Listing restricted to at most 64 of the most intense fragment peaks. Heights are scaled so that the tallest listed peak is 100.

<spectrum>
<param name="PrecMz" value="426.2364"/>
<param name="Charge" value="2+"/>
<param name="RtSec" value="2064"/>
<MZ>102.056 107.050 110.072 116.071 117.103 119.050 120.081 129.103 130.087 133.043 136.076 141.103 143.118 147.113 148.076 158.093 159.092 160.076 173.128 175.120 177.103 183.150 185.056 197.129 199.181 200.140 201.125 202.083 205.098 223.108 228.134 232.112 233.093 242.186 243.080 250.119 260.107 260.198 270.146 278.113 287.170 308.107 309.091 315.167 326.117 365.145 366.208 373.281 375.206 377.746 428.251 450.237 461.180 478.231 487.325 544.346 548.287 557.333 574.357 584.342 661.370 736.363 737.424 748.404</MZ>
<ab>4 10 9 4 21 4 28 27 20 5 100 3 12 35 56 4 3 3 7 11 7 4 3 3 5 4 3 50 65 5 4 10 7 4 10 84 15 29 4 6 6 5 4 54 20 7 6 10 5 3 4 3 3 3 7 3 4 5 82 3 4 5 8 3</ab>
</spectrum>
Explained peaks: 147.11 -> y_1; 260.20 -> y_2; 373.28 -> y_3; 487.33 -> y_4; 574.36 -> y_5; 737.42 -> y_6; 278.11 -> b_2; 365.15 -> b_3; 129.10 -> y_1-H2O; 130.09 -> y_1-NH3; 242.19 -> y_2-H2O; 557.33 -> y_5-NH3; 260.11 -> b_2-H2O; 461.18 -> b_4-H2O; 250.12 -> a_2; 200.14 -> NL-CO internal; 202.08 -> SN internal; 228.13 -> NL internal; 315.17 -> SNL internal; 428.25 -> SNLL internal; 478.23 -> YSNL internal; 136.08 -> imm. Y
Proposed peptide: (cam)-GYSNLLK 0.85
Modifications: carbamidomethylation on the N-terminus | Molecular formula: C38H62N10O12 | Calculated monoisotopic mass: 850.4549 Da | Mass error: +4.0 ppm | Explained intensity: 59% | Bond coverage: 6 of 6 | Protein: Probable ATP-dependent RNA helicase DDX5 (Ddx5, Q61656) | Position in protein: 517-523 | Protein's organism: Mus musculus

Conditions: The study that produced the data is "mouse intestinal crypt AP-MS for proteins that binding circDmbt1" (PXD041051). The biological source of the sample is Mus musculus. Recorded for this sample: material: intestinal crypt protein extract; treatment: circDmbt1 RNA probe pull-down; extract: biotin RNA probe pull-down eluate. Enzyme used for proteolysis: trypsin. Instrument: Q Exactive, HCD.